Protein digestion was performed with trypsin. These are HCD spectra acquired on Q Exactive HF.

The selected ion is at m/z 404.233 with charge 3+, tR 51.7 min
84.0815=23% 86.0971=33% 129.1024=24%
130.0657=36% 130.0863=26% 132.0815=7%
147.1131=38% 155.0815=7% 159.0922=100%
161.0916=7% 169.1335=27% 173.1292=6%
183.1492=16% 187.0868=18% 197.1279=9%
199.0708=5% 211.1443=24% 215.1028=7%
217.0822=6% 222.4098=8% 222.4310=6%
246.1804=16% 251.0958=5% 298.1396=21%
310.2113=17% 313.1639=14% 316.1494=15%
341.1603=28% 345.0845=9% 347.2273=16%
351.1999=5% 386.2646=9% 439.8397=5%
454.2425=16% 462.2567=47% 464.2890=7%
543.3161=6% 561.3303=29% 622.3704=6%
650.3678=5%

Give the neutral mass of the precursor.
Using (m/z − 1.00728) × 3, the mass is 1209.677 Da.

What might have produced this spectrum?
LPVPGWVDTVK
Est. probability: 0.99

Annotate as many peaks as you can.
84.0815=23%[imm(K-NH3)] 86.0971=33%[imm(L/I)] 129.1024=24%[y1-H2O]
130.0657=36%[unassigned] 130.0863=26%[y1-NH3] 132.0815=7%[unassigned]
147.1131=38%[y1] 155.0815=7%[int(PG)] 159.0922=100%[imm(W)]
161.0916=7%[unassigned] 169.1335=27%[int(PV-CO)] 173.1292=6%[unassigned]
183.1492=16%[a2] 187.0868=18%[unassigned] 197.1279=9%[int(PV)]
199.0708=5%[int(DT-H2O)] 211.1443=24%[b2] 215.1028=7%[int(VD)]
217.0822=6%[int(DT)] 222.4098=8%[unassigned] 222.4310=6%[unassigned]
246.1804=16%[y2] 251.0958=5%[unassigned] 298.1396=21%[int(VDT-H2O)]
310.2113=17%[b3] 313.1639=14%[unassigned] 316.1494=15%[int(VDT)]
341.1603=28%[int(PGW)] 345.0845=9%[unassigned] 347.2273=16%[y3]
351.1999=5%[unassigned] 386.2646=9%[unassigned] 439.8397=5%[unassigned]
454.2425=16%[unassigned] 462.2567=47%[y4] 464.2890=7%[b5]
543.3161=6%[y5-H2O] 561.3303=29%[y5] 622.3704=6%[a6]
650.3678=5%[b6]

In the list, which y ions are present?
y1, y2, y3, y4 and y5.